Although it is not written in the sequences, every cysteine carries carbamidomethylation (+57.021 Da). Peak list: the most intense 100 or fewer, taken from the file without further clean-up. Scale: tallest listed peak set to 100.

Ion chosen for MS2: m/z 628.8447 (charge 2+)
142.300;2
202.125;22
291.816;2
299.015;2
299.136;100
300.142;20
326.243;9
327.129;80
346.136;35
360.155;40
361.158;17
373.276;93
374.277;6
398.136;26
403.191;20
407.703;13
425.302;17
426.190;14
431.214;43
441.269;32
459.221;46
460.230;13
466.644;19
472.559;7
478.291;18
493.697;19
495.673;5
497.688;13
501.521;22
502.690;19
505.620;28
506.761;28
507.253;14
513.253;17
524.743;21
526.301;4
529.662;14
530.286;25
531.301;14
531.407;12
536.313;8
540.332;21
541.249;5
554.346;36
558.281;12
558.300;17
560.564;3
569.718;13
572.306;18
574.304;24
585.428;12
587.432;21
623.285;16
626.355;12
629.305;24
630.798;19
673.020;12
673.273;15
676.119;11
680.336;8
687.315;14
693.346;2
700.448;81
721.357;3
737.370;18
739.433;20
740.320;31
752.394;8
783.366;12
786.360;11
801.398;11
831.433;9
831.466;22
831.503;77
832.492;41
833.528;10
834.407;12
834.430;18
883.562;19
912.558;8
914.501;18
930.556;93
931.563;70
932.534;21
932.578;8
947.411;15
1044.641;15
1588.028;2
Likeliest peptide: YYVMDLVLIK
Estimated confidence: 0.99
Close rivals: n/a
Mods: none
Molecular formula: C61H97N11O15S
Error: -11.0 ppm
Intensity explained: 37%
Backbone bonds with an ion: 5 of 9
Observed mass: 1255.675 Da
Assignments: a2 = 299.136 | y3 = 373.276 | y8 = 930.556 | y6 = 700.448 | b2 = 327.129 | y8 M+1 = 931.563 | internal-VMDL = 459.221 | internal-MDL = 360.155 | internal-VMD = 346.136 | a2 M+1 = 300.142 | internal-MDL M+1 = 361.158 | b3 = 426.190 | y5 = 585.428 | y3 M+1 = 374.277

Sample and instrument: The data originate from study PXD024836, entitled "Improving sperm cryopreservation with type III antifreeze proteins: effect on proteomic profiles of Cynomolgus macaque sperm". Conditions of this sample: organism: Macaca fascicularis; material: sperm. The proteins were cleaved with trypsin. For these measurements the instrument was timsTOF Pro.